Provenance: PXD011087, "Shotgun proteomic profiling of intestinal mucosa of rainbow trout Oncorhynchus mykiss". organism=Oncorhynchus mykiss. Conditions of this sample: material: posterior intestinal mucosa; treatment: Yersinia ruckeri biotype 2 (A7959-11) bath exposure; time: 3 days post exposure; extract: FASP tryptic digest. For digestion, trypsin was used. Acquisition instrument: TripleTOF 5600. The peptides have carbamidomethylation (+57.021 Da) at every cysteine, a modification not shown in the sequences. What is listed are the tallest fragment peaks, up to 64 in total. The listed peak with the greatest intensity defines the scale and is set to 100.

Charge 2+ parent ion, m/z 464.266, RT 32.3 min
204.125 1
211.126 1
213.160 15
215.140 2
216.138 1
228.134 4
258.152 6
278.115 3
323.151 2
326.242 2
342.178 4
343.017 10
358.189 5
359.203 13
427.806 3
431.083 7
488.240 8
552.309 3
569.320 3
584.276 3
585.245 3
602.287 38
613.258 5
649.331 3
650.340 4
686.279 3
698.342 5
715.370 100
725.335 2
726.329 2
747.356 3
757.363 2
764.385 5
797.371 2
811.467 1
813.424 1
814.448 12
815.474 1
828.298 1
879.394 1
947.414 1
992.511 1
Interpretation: LVINEPSR
ID confidence: 99%
Other contenders: none in contention
PTMs: none
Theoretical neutral mass: 926.5185 Da
Matched intensity: 72%
Bonds covered: 5 of 7
Observed mass: 926.517 Da
Order not shown by the fragments: P6-R8
Assigned peaks:
b2 213.160
int. IN 228.134
b3 326.242
y3-NH3 342.178
y6^2 358.189
y3 359.203
y4 488.240
b5 569.320
y5-H2O 584.276
y5 602.287
y6-NH3 698.342
y6 715.370
y7 814.448